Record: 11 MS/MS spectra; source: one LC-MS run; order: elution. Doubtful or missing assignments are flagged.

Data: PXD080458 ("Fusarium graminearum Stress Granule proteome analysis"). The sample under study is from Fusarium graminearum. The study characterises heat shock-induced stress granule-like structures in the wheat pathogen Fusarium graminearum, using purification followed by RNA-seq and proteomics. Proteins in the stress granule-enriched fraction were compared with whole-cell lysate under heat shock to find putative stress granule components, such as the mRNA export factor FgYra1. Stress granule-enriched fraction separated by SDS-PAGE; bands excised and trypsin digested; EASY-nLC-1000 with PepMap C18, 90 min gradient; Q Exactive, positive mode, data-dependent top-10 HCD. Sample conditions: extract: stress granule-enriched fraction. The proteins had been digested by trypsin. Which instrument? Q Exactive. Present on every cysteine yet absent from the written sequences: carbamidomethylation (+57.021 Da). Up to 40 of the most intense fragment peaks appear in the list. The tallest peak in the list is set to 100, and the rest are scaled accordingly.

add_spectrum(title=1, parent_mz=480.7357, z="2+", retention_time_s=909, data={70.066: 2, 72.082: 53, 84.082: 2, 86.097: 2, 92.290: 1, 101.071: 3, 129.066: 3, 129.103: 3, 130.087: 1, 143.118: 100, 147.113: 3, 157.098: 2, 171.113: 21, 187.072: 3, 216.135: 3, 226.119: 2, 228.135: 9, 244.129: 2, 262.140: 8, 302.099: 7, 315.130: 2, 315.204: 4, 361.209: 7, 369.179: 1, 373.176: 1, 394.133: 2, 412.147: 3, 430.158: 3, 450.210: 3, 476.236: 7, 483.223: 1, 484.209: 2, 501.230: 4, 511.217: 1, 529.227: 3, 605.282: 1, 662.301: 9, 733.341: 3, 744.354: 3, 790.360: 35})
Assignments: {"147.113": "y1", "262.140": "y2", "361.209": "y3", "476.236": "y4", "605.282": "y5", "662.301": "y6", "733.341": "y7", "790.360": "y8", "171.113": "b2", "228.135": "b3", "129.103": "y1-H2O", "130.087": "y1-NH3", "244.129": "y2-H2O", "143.118": "a2", "101.071": "internal GA-CO", "129.066": "internal GA", "157.098": "internal VG", "187.072": "internal GE", "302.099": "internal GED", "315.130": "internal GAGE", "72.082": "immonium V", "84.082": "immonium K-NH3"}
Possible identities:
1. AVGAGEDVS[+27.9949]K (probable)
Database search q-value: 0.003

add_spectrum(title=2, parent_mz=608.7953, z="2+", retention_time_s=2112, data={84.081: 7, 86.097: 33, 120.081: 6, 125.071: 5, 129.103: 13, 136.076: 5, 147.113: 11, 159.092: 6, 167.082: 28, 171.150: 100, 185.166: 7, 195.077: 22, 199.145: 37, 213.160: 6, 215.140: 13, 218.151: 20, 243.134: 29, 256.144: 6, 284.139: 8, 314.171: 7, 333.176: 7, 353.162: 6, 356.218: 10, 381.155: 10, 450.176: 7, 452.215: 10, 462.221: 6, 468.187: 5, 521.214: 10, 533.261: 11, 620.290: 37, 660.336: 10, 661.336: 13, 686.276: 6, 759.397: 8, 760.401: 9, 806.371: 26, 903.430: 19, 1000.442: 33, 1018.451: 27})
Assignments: {"147.113": "y1", "218.151": "y2", "333.176": "y3", "462.221": "y4", "533.261": "y5", "620.290": "y6", "806.371": "y7", "903.430": "y8", "452.215": "y8^2+", "1018.451": "y9", "199.145": "b2", "314.171": "b3", "129.103": "y1-H2O", "1000.442": "y9-H2O", "171.150": "a2", "256.144": "internal PW-CO", "284.139": "internal PW", "686.276": "internal PWSAED", "84.081": "immonium K-NH3", "159.092": "immonium W"}
Possible identities:
1. VVS[+27.9949]PWSAEDAK (probable)
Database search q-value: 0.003

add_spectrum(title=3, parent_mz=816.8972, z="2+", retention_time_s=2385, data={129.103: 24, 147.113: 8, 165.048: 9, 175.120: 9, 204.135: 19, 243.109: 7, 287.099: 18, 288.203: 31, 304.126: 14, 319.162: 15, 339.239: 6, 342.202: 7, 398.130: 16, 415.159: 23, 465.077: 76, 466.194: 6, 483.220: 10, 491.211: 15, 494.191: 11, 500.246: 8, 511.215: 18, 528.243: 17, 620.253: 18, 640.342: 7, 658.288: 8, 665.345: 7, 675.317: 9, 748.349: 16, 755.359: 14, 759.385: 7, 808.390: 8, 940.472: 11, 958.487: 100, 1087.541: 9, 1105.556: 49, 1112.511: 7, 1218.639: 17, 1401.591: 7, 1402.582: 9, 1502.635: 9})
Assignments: {"147.113": "y1", "204.135": "y2", "319.162": "y3", "491.211": "y5", "620.253": "y6", "748.349": "y7", "958.487": "y9", "1105.556": "y10", "1218.639": "y11", "759.385": "y14^2+", "287.099": "b3", "415.159": "b4", "528.243": "b5", "675.317": "b6", "129.103": "y1-H2O", "940.472": "y9-H2O", "1087.541": "y10-H2O", "665.345": "y12-NH3^2+", "398.130": "b4-NH3", "511.215": "b5-NH3", "658.288": "b6-NH3", "500.246": "a5", "808.390": "parent-NH3^2+", "243.109": "internal NQ", "339.239": "internal PLK"}
Possible identities:
1. N[+0.9840]GNQLFPLKEGDDGK (probable)
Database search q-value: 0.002
Protein match: NADP-dependent oxidoreductase domain-containing protein (FUG_LOCUS416613, A0A4U9FBU3)
Protein positions: 121-135

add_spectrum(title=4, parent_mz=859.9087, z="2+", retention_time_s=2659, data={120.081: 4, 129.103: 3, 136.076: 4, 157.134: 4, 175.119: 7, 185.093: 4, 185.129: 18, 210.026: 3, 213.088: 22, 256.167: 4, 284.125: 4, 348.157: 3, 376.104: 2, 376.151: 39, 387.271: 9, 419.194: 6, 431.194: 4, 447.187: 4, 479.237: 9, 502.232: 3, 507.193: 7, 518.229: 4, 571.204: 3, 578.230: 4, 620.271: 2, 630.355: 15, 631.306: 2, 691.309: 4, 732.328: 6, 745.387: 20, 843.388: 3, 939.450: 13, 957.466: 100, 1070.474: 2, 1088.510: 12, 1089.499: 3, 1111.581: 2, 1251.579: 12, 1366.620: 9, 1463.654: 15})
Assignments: {"175.119": "y1", "387.271": "y3", "630.355": "y5", "745.387": "y6", "957.466": "y8", "479.237": "y8^2+", "1088.510": "y9", "1251.579": "y10", "1463.654": "y12", "732.328": "y12^2+", "185.129": "b2", "256.167": "b3", "631.306": "b6", "843.388": "y7-NH3", "939.450": "y8-H2O", "157.134": "a2", "185.093": "internal PD-CO", "213.088": "internal PD", "284.125": "internal APD", "376.151": "internal PDY", "447.187": "internal APDY", "507.193": "internal PDYM", "571.204": "internal PN[+0.9840]DQD", "136.076": "immonium Y"}
Possible identities:
1. IAAPDYMPN[+0.9840]DQDVLR (confident)
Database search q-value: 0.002
Protein match: Uncharacterized protein (FUG_LOCUS407374, A0A2H3HBK8)
Protein positions: 162-176

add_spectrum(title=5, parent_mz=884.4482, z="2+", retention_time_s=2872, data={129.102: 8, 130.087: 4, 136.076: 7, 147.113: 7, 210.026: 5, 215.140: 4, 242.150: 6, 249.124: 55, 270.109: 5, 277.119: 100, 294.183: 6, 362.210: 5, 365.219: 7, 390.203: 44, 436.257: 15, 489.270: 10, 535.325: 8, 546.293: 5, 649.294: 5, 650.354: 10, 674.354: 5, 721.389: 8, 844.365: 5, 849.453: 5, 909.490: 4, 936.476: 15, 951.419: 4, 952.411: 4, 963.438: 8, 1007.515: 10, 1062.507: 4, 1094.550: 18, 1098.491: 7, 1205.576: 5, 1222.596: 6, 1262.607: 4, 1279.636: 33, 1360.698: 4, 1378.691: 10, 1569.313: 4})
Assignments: {"147.113": "y1", "294.183": "y2", "365.219": "y3", "436.257": "y4", "535.325": "y5", "650.354": "y6", "721.389": "y7", "849.453": "y8", "936.476": "y9", "1007.515": "y10", "1094.550": "y11", "1222.596": "y12", "1279.636": "y13", "1378.691": "y14", "277.119": "b2", "390.203": "b3", "489.270": "b4", "546.293": "b5", "674.354": "b6", "129.102": "y1-H2O", "130.087": "y1-NH3", "1205.576": "y12-NH3", "1262.607": "y13-NH3", "1360.698": "y14-H2O", "249.124": "a2", "362.210": "a3", "242.150": "internal VAA", "136.076": "immonium Y"}
Possible identities:
1. [+26.0157]-SYIVGQSASQADVAAFK (probable)
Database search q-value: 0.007
Protein match: Elongation factor 1-beta (FUG_LOCUS257877, A0A2H3FTD3)
Protein positions: 23-39

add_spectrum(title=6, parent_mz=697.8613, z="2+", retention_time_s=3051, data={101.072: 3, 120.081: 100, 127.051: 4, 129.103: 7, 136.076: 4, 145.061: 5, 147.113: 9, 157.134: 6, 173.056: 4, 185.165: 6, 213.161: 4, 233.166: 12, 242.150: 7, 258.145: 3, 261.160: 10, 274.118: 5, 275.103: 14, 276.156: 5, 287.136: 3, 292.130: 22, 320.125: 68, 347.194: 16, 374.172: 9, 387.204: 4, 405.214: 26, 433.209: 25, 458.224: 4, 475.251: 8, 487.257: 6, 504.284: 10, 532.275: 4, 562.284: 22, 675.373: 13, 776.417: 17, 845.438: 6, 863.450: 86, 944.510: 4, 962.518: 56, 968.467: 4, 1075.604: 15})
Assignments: {"147.113": "y1", "276.156": "y2", "347.194": "y3", "475.251": "y4", "562.284": "y5", "675.373": "y6", "776.417": "y7", "863.450": "y8", "962.518": "y9", "1075.604": "y10", "173.056": "b2", "320.125": "b3", "433.209": "b4", "532.275": "b5", "129.103": "y1-H2O", "258.145": "y2-H2O", "458.224": "y4-NH3", "845.438": "y8-H2O", "944.510": "y9-H2O", "145.061": "a2", "292.130": "a3", "405.214": "a4", "504.284": "a5", "185.165": "internal LV-CO", "213.161": "internal LV", "233.166": "internal FL-CO", "261.160": "internal FL", "287.136": "internal SQA", "101.072": "immonium Q", "120.081": "immonium F"}
Possible identities:
1. N[+0.9840]GFLVSTLSQAEK (confident)
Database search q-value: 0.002
Protein match: NmrA-like domain-containing protein (FUG_LOCUS145054, A0A4V6J7E9)
Protein positions: 129-141

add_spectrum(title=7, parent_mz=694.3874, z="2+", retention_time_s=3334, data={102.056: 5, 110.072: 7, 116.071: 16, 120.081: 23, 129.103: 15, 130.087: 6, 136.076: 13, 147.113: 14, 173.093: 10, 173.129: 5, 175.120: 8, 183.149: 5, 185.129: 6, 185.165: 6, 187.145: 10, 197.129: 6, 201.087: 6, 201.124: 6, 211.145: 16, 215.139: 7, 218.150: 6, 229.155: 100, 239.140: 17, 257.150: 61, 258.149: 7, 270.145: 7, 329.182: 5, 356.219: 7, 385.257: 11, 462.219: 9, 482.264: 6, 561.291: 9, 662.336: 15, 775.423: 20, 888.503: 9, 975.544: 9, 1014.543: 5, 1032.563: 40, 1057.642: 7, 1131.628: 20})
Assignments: {"147.113": "y1", "218.150": "y2", "462.219": "y4", "561.291": "y5", "662.336": "y6", "775.423": "y7", "888.503": "y8", "975.544": "y9", "1032.563": "y10", "1131.628": "y11", "257.150": "b2", "356.219": "b3", "129.103": "y1-H2O", "130.087": "y1-NH3", "201.124": "y2-NH3", "329.182": "y3-H2O", "1014.543": "y10-H2O", "239.140": "b2-H2O", "482.264": "b5-H2O", "116.071": "a1", "229.155": "a2", "173.093": "internal EA-CO", "187.145": "internal LT-CO", "197.129": "internal LT-H2O", "201.087": "internal EA", "215.139": "internal LT", "102.056": "immonium E"}
Possible identities:
1. [+42.0106]-TLVGSILTVDEAK (likely)

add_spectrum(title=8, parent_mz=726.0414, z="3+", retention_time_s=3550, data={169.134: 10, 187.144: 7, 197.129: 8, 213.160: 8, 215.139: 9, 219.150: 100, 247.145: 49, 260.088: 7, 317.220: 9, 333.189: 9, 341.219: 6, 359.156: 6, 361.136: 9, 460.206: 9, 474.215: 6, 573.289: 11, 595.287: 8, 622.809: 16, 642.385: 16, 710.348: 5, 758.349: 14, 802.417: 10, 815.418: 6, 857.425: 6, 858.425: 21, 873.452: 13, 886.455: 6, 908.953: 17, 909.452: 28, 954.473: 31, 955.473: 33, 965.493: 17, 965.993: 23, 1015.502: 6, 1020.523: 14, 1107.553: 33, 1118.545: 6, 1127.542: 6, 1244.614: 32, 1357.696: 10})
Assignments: {"317.220": "y3", "642.385": "y6", "802.417": "y7", "873.452": "y8", "1020.523": "y9", "1107.553": "y10", "1244.614": "y11", "622.809": "y11^2+", "1357.696": "y12", "858.425": "y16^2+", "908.953": "y17^2+", "965.493": "y18^2+", "247.145": "b2", "1015.502": "b19^2+", "219.150": "a2", "187.144": "internal IT-CO", "197.129": "internal IT-H2O", "213.160": "internal VI", "215.139": "internal IT", "260.088": "internal SGD", "359.156": "internal SGDV", "361.136": "internal TSGD", "909.452": "y17^2+ 13C", "965.993": "y18^2+ 13C"}
Possible identities:
1. FVITSGDVIHSFACPS[+27.9949]LGIK (probable)
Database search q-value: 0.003
Protein match: Cytochrome c oxidase subunit 2 (cox2, A0A0E3SWY7)
Protein positions: 175-194

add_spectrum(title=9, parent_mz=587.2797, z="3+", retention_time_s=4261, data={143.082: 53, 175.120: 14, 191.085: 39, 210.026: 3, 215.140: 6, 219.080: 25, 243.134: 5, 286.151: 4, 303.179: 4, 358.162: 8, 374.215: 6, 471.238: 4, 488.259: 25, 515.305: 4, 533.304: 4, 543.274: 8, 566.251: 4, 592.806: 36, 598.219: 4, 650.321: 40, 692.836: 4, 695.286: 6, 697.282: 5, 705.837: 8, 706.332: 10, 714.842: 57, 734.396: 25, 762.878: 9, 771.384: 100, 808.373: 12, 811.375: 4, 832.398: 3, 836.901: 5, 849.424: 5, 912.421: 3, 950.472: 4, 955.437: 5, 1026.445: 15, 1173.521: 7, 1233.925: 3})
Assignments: {"175.120": "y1", "303.179": "y2", "374.215": "y3", "488.259": "y4", "734.396": "y6", "849.424": "y7", "950.472": "y8", "650.321": "y11^2+", "714.842": "y12^2+", "771.384": "y13^2+", "836.901": "y14^2+", "219.080": "b2", "598.219": "b5", "697.282": "b6", "1026.445": "b9", "1173.521": "b10", "286.151": "y2-NH3", "832.398": "y7-NH3", "705.837": "y12-H2O^2+", "706.332": "y12-NH3^2+", "762.878": "y13-NH3^2+", "191.085": "a2", "215.140": "internal IT", "243.134": "internal IE"}
Possible identities:
1. SMIEDVITDFVNAQR with a sodium ion in place of a proton (+21.982 Da); the site is not settled (probable)
Protein match: UDP-glucose 4-epimerase (FUG_LOCUS18752, A0A4E9EA64)
Protein positions: 166-180

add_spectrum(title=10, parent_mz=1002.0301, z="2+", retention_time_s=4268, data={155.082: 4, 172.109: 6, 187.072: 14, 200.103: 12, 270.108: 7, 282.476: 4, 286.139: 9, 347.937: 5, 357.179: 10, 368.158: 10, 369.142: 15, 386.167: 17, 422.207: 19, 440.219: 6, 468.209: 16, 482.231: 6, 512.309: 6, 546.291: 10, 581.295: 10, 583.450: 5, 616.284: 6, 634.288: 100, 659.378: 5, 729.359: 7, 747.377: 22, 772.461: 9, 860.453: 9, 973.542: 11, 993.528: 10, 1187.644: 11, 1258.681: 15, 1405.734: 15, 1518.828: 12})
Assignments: {"422.207": "y4", "634.288": "y6", "747.377": "y7", "860.453": "y8", "973.542": "y9", "1187.644": "y11", "1258.681": "y12", "1405.734": "y13", "1518.828": "y14", "200.103": "b2", "386.167": "b4", "616.284": "y6-H2O", "729.359": "y7-H2O", "368.158": "b4-H2O", "369.142": "b4-NH3", "468.209": "b5-NH3", "581.295": "b6-NH3", "172.109": "a2", "993.528": "parent-NH3^2+", "187.072": "internal GE", "270.108": "internal PN[+0.9840]G", "286.139": "internal GEV", "357.179": "internal AGEV"}
Possible identities:
1. QAGEVLFADVLLLPN[+0.9840]GMSK (confident)
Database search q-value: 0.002

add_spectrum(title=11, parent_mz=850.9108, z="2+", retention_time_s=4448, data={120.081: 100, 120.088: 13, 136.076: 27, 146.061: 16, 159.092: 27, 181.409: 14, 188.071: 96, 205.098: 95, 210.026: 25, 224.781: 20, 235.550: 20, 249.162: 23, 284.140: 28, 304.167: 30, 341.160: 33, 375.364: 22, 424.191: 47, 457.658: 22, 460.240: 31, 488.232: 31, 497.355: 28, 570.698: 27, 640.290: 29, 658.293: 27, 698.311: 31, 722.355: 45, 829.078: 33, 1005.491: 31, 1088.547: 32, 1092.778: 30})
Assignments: {"205.098": "y1", "304.167": "y2", "424.191": "b3", "722.355": "b6", "1005.491": "b8", "249.162": "a2", "284.140": "internal PW", "341.160": "internal PWG", "488.232": "internal PWGF", "120.081": "immonium F", "136.076": "immonium Y", "159.092": "immonium W"}
Possible identities:
1. LYM[+15.9949]INAPWGFSTVW (probable)
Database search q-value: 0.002
Protein match: CRAL-TRIO domain-containing protein (FUG_LOCUS296808, A0A2H3H1N8)
Protein positions: 210-223
Termini: one end was not made by the enzyme